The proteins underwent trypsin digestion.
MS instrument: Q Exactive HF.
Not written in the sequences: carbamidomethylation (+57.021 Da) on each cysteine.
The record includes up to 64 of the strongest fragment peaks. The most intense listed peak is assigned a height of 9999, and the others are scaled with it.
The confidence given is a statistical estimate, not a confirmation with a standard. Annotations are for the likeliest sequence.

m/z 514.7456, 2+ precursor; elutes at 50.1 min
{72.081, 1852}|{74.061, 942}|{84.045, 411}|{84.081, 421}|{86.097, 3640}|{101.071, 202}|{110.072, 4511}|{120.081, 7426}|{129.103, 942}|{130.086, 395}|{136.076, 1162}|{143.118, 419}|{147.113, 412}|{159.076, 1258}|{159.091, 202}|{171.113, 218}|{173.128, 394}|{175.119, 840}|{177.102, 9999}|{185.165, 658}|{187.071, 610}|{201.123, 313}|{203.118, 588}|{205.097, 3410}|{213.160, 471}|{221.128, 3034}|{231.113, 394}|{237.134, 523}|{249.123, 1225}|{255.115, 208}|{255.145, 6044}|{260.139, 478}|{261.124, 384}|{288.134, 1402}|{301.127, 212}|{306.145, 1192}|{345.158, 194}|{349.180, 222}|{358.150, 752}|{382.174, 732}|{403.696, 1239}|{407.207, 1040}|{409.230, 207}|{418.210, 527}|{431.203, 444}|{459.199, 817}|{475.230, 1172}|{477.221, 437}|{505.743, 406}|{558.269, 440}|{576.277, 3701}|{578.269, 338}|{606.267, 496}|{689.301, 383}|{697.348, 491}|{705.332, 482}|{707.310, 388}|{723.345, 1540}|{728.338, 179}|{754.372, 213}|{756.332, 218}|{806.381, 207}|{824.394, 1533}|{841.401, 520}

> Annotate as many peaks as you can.
177.102 = a2+; 120.081 = imm F; 255.145 = y2+; 110.072 = imm H; 576.277 = y5+; 205.097 = b2+; 221.128 = FT-CO internal; 72.081 = imm V; 723.345 = y6+; 824.394 = y7+; 288.134 = b3-H2O+; 159.076 = TG internal; 403.696 = y7-H2O++; 249.123 = FT internal; 306.145 = b3+; 475.230 = y4+; 136.076 = imm Y; 74.061 = imm T; 459.199 = TGYH internal; 358.150 = GYH internal; 418.210 = y3+; 237.134 = y2-H2O+; 705.332 = y6-H2O+; 558.269 = y5-H2O+; 505.743 = p-H2O++; 231.113 = FT-H2O internal; 756.332 = b7-H2O+; 301.127 = YH internal; 806.381 = y7-H2O+

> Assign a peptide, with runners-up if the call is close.
GFTFTGYHV
Conf.: almost certain, 99%
Other candidates: none in contention

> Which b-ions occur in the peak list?
b2 and b3.